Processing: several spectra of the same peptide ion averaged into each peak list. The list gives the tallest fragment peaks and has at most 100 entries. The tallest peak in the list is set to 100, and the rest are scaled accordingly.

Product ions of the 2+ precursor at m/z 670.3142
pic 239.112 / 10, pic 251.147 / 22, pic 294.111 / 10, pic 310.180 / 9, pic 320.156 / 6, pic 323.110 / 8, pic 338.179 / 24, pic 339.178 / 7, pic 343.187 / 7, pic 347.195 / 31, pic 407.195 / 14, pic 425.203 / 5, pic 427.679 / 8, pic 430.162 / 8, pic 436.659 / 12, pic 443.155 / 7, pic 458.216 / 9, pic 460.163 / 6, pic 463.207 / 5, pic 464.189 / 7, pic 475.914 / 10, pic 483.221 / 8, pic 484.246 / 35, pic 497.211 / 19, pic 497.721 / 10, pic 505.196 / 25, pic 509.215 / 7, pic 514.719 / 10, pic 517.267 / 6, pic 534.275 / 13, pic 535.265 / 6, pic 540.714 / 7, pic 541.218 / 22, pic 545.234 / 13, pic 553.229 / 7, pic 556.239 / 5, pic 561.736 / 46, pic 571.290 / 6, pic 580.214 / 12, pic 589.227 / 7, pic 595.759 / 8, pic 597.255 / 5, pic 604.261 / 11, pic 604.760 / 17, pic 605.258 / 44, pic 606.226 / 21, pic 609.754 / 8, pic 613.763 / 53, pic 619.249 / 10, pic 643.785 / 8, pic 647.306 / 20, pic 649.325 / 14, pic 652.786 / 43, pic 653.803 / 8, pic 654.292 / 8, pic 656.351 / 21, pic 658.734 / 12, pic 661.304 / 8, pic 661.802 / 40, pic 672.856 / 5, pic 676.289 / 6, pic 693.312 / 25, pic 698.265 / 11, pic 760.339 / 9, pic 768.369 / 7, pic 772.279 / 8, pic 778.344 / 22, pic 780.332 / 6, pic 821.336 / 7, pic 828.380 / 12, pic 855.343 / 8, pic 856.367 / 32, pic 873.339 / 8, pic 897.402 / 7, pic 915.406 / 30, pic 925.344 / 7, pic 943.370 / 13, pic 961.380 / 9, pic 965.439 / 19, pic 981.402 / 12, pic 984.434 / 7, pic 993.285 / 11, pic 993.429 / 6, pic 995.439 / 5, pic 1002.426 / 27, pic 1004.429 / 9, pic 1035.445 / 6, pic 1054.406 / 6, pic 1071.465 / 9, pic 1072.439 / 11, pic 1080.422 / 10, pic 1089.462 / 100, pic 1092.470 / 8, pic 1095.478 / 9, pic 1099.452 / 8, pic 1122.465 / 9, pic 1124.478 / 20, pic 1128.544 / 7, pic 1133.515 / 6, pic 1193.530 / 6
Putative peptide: LHSSHMYHEAK - 99%
Formula: C58H86N18O17S
Calculated monoisotopic mass: 1338.6139 Da
What each peak is:
- 251.147: b2
- 310.180: a3
- 338.179: b3
- 339.178: b3 iso1
- 347.195: y3
- 407.195: b4-H2O
- 425.203: b4
- 430.162: int. YHE
- 458.216: y7 2+
- 484.246: y4
- 497.211: b8 2+
- 497.721: b8 2+ iso1
- 545.234: y9 2+
- 561.736: b9 2+
- 597.255: b10 2+
- 604.760: y10-H2O 2+
- 605.258: y10-NH3 2+
- 613.763: y10 2+
- 647.306: y5
- 661.304: prec-H2O 2+
- 661.802: prec-NH3 2+
- 693.312: b6
- 760.339: y6-H2O
- 778.344: y6
- 828.380: a7
- 856.367: b7
- 897.402: y7-H2O
- 915.406: y7
- 965.439: a8
- 984.434: y8-H2O
- 993.429: b8
- 1002.426: y8
- 1071.465: y9-H2O
- 1072.439: y9-NH3
- 1089.462: y9
- 1122.465: b9

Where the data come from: The sample was taken from Zea mays. The technique used to fragment the peptides was CID.